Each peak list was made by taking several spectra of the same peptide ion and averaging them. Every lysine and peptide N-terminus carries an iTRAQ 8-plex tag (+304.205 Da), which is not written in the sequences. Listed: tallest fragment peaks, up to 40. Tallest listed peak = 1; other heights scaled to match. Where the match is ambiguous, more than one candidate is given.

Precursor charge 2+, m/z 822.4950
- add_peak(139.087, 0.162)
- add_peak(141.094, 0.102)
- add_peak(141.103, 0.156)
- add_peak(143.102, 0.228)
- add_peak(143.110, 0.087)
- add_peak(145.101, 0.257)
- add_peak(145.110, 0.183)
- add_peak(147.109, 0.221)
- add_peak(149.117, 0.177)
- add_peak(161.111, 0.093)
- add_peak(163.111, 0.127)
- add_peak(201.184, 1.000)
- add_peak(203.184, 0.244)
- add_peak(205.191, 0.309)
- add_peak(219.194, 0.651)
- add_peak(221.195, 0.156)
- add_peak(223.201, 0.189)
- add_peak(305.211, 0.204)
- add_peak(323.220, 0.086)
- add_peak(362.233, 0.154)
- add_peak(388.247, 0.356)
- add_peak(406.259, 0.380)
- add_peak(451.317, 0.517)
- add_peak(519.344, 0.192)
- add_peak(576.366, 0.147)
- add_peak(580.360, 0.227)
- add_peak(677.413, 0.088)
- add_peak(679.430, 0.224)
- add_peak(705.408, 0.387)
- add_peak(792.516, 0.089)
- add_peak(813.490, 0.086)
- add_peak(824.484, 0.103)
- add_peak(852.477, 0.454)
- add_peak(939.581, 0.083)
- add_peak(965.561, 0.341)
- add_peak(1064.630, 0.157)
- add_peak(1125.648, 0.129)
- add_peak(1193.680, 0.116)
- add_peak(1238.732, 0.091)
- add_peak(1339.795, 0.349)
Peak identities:
y1: 451.317
y2: 580.360
y3: 679.430
y4: 792.516
y5: 939.581
y7: 1125.648
y8: 1238.732
b1: 406.259
b2: 519.344
b3: 576.366
b4: 705.408
b5: 852.477
b6: 965.561
b7: 1064.630
b8: 1193.680
y4-NH3^2+: 388.247
a4: 677.413
a5: 824.484
parent-H2O^2+: 813.490
intact tag: 305.211
Peptide matches:
- TLGEFIVEK, 0.99
Mods: only the fixed ones; Elemental formula: C62[13C]14H126N16[15N]2O21; Calculated mass: 1642.9755 Da; Cleavages seen: 8 of 8; Source protein: Fructose-1,6-bisphosphatase class 1 (fbp, P0A993); Location: 3-11

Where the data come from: The specimen is from Escherichia coli. Fragmented using HCD.